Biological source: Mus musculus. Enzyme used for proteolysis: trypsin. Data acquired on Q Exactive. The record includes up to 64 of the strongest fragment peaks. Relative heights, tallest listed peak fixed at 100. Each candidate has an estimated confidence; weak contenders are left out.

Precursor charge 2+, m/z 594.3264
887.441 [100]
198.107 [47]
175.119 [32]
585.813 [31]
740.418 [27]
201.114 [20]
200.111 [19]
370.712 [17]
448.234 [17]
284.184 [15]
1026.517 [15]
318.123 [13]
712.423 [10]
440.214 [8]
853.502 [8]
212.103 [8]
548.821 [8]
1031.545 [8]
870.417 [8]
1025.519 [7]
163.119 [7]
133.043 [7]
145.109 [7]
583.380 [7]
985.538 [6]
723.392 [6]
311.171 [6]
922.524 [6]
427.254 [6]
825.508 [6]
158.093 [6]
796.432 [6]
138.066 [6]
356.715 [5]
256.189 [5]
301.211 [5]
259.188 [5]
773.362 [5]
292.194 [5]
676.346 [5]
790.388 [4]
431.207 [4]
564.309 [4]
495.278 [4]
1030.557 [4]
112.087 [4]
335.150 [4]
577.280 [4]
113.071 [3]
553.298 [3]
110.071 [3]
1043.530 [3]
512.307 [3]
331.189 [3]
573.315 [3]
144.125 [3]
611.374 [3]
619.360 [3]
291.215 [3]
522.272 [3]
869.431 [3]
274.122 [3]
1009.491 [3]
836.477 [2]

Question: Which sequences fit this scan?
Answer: [iTRAQ4plex]-RPNVELC[Carbamidomethyl]R
Posterior probability: 0.99
Alternative assignments: none close

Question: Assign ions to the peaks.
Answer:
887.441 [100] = y7
198.107 [47] = ?
175.119 [32] = y1
585.813 [31] = parent-NH3²⁺
740.418 [27] = b5
201.114 [20] = ?
200.111 [19] = ?
370.712 [17] = b5²⁺
448.234 [17] = y3
284.184 [15] = ?
1026.517 [15] = ?
318.123 [13] = y2-NH3
712.423 [10] = a5
440.214 [8] = int. PNVE
853.502 [8] = b6
212.103 [8] = int. PN
548.821 [8] = ?
1031.545 [8] = ?
870.417 [8] = y7-NH3
1025.519 [7] = ?
163.119 [7] = ?
133.043 [7] = immonium C(cam)
145.109 [7] = whole tag
583.380 [7] = a4
985.538 [6] = ?
723.392 [6] = b5-NH3
311.171 [6] = int. PNV
922.524 [6] = ?
427.254 [6] = b6²⁺
825.508 [6] = a6
158.093 [6] = y1-NH3
796.432 [6] = ?
138.066 [6] = ?
356.715 [5] = ?
256.189 [5] = ?
301.211 [5] = b1
259.188 [5] = ?
773.362 [5] = y6-NH3
292.194 [5] = ?
676.346 [5] = y5
790.388 [4] = y6
431.207 [4] = y3-NH3
564.309 [4] = ?
495.278 [4] = b3-NH3
1030.557 [4] = ?
112.087 [4] = immonium R-NH3
335.150 [4] = y2
577.280 [4] = y4
113.071 [3] = ?
553.298 [3] = int. PNVEL
110.071 [3] = ?
1043.530 [3] = ?
512.307 [3] = b3
331.189 [3] = ?
573.315 [3] = ?
144.125 [3] = ?
611.374 [3] = b4
619.360 [3] = ?
291.215 [3] = ?
522.272 [3] = ?
869.431 [3] = y7-H2O
274.122 [3] = int. LC[Carbamidomethyl]
1009.491 [3] = ?
836.477 [2] = b6-NH3

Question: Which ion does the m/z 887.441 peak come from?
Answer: The ion at m/z 887.441 is y7, corresponding to the last 7 residues (PNVELCR), charge 1+.

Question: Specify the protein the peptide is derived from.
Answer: Tektin-3 (Tekt3, Q6X6Z7), residues 406 to 413 (shared; other genes: 3).

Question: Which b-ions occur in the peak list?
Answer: b1, b3, b4, b5 and b6.

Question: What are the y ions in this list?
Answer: y1, y2, y3, y4, y5, y6 and y7.